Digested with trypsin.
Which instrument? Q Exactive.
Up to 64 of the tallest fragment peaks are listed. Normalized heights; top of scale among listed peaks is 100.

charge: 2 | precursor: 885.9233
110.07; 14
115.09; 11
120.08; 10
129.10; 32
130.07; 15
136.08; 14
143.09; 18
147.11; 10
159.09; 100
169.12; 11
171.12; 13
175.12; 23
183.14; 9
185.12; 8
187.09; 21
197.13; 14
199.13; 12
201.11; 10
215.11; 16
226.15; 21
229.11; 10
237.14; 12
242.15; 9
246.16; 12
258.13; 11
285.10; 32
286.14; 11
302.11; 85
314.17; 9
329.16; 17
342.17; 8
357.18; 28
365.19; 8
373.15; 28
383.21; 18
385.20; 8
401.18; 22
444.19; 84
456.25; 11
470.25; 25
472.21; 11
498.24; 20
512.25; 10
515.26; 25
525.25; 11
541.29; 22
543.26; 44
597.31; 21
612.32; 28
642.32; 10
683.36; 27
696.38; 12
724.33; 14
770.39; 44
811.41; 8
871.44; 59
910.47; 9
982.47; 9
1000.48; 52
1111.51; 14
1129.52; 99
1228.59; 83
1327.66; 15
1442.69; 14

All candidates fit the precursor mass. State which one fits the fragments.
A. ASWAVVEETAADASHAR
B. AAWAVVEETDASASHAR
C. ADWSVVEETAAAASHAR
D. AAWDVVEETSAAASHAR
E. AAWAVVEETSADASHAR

Select D (AAWDVVEETSAAASHAR). Totals of matched b and y ions: 6 for A, 7 for B, 8 for C, 17 for D and 7 for E.

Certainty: high, 99%
Peak assignments: immonium H (110.07); a2 (115.09); immonium W (159.09); y1 (175.12); y2 (246.16); int. WD (302.11); int. DVV (314.17); b3 (329.16); int. AWD (373.15); int. WDV (401.18); b4 (444.19); y4 (470.25); a5 (515.26); b5-H2O (525.25); y5 (541.29); b5 (543.26); y6 (612.32); b6 (642.32); y7 (683.36); y8 (770.39); y9 (871.44); y10-H2O (982.47); y10 (1000.48); y11-H2O (1111.51); y11 (1129.52); y12 (1228.59); y13 (1327.66); y14 (1442.69)